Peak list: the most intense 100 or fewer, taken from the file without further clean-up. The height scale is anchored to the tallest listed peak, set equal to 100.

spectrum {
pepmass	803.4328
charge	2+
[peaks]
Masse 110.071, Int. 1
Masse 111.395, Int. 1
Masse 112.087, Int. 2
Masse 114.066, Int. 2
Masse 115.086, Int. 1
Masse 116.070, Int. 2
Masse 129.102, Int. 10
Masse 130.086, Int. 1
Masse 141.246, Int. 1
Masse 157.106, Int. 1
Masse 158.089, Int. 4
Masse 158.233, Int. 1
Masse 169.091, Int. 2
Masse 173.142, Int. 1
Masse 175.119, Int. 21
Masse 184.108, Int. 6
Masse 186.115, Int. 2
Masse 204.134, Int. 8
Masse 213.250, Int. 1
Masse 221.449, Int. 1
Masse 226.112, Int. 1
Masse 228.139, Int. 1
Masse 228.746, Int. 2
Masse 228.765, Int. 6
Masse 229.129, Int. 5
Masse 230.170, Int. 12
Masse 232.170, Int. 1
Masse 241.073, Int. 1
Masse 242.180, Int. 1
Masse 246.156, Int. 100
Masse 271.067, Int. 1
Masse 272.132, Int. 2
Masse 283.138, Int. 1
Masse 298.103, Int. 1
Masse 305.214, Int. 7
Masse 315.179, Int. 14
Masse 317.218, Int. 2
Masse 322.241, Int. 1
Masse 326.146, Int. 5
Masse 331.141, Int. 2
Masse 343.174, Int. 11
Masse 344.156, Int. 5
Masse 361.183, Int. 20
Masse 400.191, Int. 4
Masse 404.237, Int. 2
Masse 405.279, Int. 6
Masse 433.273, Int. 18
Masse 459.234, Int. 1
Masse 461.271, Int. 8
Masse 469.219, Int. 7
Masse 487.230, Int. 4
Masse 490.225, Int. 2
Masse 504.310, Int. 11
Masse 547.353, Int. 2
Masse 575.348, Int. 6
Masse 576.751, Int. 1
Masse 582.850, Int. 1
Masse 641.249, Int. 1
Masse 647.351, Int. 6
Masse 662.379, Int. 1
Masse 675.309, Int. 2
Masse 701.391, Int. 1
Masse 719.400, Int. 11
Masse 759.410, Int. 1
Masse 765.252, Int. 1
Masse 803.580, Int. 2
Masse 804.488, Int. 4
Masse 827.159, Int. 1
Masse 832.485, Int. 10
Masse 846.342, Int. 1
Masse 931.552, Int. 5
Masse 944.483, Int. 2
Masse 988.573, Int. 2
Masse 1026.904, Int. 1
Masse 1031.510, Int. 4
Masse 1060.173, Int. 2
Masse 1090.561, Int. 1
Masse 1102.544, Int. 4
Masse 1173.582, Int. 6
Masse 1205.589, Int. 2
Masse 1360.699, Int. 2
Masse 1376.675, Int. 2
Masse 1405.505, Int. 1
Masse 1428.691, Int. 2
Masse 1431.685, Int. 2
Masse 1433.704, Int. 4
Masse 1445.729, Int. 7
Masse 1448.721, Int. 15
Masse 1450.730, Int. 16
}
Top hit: (tmtpro)-QAASGLVGQEN(deam)AR, 99%
Mods: a TMTpro tag on the N-terminus and deamidation on N11
Chemical formula: C60[13C]7H113N19[15N]2O24
Monoisotopic mass: 1604.8443 Da
Error: +4.2 ppm
Share of listed intensity explained: 58%
From protein: RuvB-like 1 (RUVBL1, Q9Y265)
Organism: Homo sapiens
Order taken from the database: none
Labelled peaks: 112.087 -> imm R-NH3, 175.119 -> y1, 229.129 -> y2-NH3, 246.156 -> y2, 305.214 -> whole tag, 343.174 -> y3-H2O, 344.156 -> y3-NH3, 361.183 -> y3, 405.279 -> a1, 433.273 -> b1, 490.225 -> y4, 504.310 -> b2, 547.353 -> a3, 575.348 -> b3, 662.379 -> b4, 675.309 -> y6, 701.391 -> b5-H2O, 719.400 -> b5, 804.488 -> a6, 832.485 -> b6, 931.552 -> b7, 944.483 -> y9, 988.573 -> b8, 1031.510 -> y10, 1102.544 -> y11, 1173.582 -> y12, 1360.699 -> b11

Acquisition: Sample: Homo sapiens. Sample conditions: strain: HepaRG. The peptides come from proteins digested with trypsin.